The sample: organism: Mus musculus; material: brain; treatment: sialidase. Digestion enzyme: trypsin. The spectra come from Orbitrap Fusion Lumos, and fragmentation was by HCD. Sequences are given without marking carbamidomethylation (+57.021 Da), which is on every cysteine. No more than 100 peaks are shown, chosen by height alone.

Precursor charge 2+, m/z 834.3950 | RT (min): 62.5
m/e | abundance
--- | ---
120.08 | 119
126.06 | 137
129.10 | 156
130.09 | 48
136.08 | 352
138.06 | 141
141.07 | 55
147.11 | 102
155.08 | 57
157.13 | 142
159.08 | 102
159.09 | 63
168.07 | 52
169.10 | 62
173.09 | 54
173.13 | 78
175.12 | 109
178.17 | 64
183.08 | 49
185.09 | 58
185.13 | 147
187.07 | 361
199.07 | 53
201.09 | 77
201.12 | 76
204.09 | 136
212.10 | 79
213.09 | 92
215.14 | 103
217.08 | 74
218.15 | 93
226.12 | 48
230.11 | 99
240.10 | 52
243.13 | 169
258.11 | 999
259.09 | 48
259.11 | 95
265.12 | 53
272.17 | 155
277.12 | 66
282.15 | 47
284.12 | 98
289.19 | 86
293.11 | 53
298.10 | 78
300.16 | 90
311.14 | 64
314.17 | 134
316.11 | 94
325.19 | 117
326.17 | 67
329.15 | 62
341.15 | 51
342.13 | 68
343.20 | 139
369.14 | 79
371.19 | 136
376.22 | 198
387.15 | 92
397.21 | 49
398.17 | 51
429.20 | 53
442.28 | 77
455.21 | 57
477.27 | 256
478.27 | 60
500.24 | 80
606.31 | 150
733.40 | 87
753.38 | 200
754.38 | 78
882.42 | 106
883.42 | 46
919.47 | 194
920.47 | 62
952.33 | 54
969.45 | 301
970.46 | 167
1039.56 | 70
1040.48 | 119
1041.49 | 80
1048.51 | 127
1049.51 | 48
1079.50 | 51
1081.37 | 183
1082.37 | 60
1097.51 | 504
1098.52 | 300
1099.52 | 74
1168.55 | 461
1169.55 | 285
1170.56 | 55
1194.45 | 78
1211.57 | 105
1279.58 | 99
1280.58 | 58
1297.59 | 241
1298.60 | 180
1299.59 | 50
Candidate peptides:
1. ADALQ(deam)AGASQ(deam)FETSAAK (99%)
Mods: deamidation on Q5 and deamidation on Q10
Theoretical neutral mass: 1666.7686 Da
Error: +4.1 ppm
Explained intensity: 65%
Measured neutral mass: 1666.775 Da
Peaks accounted for:
ion	m/z
immonium F	120.08
y1-H2O	129.10
y1-NH3	130.09
y1	147.11
int. AL-CO	157.13
a2	159.08
int. Q(deam)A-CO	173.09
int. AL	185.13
b2	187.07
int. SQ(deam)-H2O	199.07
int. Q(deam)A	201.09
y2-NH3	201.12
int. LQ(deam)-CO	215.14
int. SQ(deam)	217.08
y2	218.15
a3	230.11
b3-H2O	240.10
int. LQ(deam)	243.13
b3	258.11
b3+i	259.11
int. Q(deam)F	277.12
y3	289.19
int. DAL	300.16
int. ALQ(deam)	314.17
int. Q(deam)AGA	329.15
a4	343.20
b4	371.19
y4	376.22
int. DALQ(deam)	429.20
y5	477.27
y5+i	478.27
b5	500.24
y6	606.31
y7	753.38
y7+i	754.38
y8	882.42
y8+i	883.42
y9	969.45
y9+i	970.46
y11-H2O	1079.50
y11	1097.51
y11+i	1098.52
y11+2i	1099.52
y12	1168.55
y12+i	1169.55
y12+2i	1170.56
y13-H2O	1279.58
y13-H2O+i	1280.58
y13	1297.59
y13+i	1298.60
y13+2i	1299.59